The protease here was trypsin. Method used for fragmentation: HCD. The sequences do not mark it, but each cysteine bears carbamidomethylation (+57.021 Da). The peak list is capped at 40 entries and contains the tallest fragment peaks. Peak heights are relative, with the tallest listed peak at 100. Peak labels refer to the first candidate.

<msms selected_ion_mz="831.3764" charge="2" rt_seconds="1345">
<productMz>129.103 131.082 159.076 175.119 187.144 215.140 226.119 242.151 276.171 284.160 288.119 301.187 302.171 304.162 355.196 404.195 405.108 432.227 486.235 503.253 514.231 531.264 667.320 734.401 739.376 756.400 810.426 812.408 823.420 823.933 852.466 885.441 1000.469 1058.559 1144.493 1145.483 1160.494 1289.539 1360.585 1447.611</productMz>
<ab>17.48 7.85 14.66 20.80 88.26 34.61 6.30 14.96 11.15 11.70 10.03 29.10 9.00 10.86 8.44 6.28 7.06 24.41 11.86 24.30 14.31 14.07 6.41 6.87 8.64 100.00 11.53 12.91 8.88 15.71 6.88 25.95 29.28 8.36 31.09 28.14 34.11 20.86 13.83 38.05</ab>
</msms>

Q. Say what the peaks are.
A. 131.082 internal SA-CO, 159.076 internal SA, 175.119 y(1)+, 187.144 a(2)+, 215.140 b(2)+, 226.119 internal PQ, 284.160 b(3)-H2O+, 288.119 internal SAE, 302.171 b(3)+, 304.162 y(2)+, 355.196 b(4)-H2O+, 405.108 internal ECD, 432.227 y(3)+, 739.376 y(6)-NH3+, 756.400 y(6)+, 885.441 y(7)+, 1000.469 y(8)+, 1160.494 y(9)+, 1289.539 y(10)+, 1360.585 y(11)+, 1447.611 y(12)+

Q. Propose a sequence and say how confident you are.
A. TISAECDEPQVQER (confidence 99%)

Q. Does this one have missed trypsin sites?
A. Count: 0.

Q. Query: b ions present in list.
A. b2 and b3.

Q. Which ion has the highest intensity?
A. That's y(6)+ at m/z 756.400, in other words the last 6 residues (PQVQER), charge 1+.

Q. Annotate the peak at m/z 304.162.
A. It is y(2)+ at m/z 304.162: the last 2 residues (ER), charge 1+.